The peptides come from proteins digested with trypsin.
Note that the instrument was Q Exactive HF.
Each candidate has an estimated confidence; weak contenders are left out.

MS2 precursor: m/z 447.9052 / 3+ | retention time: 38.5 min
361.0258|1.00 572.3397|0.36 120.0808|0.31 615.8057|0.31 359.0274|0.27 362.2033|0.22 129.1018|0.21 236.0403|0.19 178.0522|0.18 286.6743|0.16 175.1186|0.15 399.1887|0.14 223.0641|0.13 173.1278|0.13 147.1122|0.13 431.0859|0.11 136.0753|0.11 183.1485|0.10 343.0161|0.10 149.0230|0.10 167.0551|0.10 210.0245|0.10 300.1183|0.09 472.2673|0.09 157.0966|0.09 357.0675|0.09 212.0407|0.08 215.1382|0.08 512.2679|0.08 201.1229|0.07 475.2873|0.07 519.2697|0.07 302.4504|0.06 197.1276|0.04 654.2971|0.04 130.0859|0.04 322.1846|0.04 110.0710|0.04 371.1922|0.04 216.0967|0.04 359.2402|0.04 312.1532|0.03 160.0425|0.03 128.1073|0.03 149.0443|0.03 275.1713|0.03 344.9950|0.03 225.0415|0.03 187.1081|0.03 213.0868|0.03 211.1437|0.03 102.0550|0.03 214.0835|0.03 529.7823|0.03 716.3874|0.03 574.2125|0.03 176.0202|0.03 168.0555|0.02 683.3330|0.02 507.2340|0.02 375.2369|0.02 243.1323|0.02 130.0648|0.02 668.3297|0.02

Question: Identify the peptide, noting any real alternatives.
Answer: SPDVINGSPISQK
Probability: 99%

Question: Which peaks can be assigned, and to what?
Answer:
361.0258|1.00[unassigned] 572.3397|0.36[y5] 120.0808|0.31[unassigned] 615.8057|0.31[unassigned] 359.0274|0.27[unassigned] 362.2033|0.22[y3] 129.1018|0.21[y1-H2O] 236.0403|0.19[unassigned] 178.0522|0.18[unassigned] 286.6743|0.16[y5++] 175.1186|0.15[unassigned] 399.1887|0.14[b4] 223.0641|0.13[unassigned] 173.1278|0.13[unassigned] 147.1122|0.13[y1] 431.0859|0.11[unassigned] 136.0753|0.11[unassigned] 183.1485|0.10[unassigned] 343.0161|0.10[unassigned] 149.0230|0.10[unassigned] 167.0551|0.10[unassigned] 210.0245|0.10[unassigned] 300.1183|0.09[b3] 472.2673|0.09[y9++] 157.0966|0.09[a2] 357.0675|0.09[unassigned] 212.0407|0.08[unassigned] 215.1382|0.08[unassigned] 512.2679|0.08[b5] 201.1229|0.07[unassigned] 475.2873|0.07[y4] 519.2697|0.07[unassigned] 302.4504|0.06[unassigned] 197.1276|0.04[unassigned] 654.2971|0.04[unassigned] 130.0859|0.04[y1-NH3] 322.1846|0.04[unassigned] 110.0710|0.04[unassigned] 371.1922|0.04[a4] 216.0967|0.04[unassigned] 359.2402|0.04[unassigned] 312.1532|0.03[PDV internal] 160.0425|0.03[unassigned] 128.1073|0.03[unassigned] 149.0443|0.03[unassigned] 275.1713|0.03[y2] 344.9950|0.03[unassigned] 225.0415|0.03[unassigned] 187.1081|0.03[unassigned] 213.0868|0.03[unassigned] 211.1437|0.03[unassigned] 102.0550|0.03[unassigned] 214.0835|0.03[unassigned] 529.7823|0.03[unassigned] 716.3874|0.03[y7] 574.2125|0.03[unassigned] 176.0202|0.03[unassigned] 168.0555|0.02[unassigned] 683.3330|0.02[b7] 507.2340|0.02[unassigned] 375.2369|0.02[unassigned] 243.1323|0.02[unassigned] 130.0648|0.02[unassigned] 668.3297|0.02[unassigned]

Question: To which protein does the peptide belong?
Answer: Complement factor H (CFH, P08603), residues 212 to 224.

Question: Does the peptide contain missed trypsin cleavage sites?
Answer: No missed sites.

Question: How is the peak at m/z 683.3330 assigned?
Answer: That's b7 at m/z 683.3330, in other words the first 7 residues (SPDVING), charge 1+.

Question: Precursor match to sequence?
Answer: Calc. m/z 447.9051, error +0.1 ppm.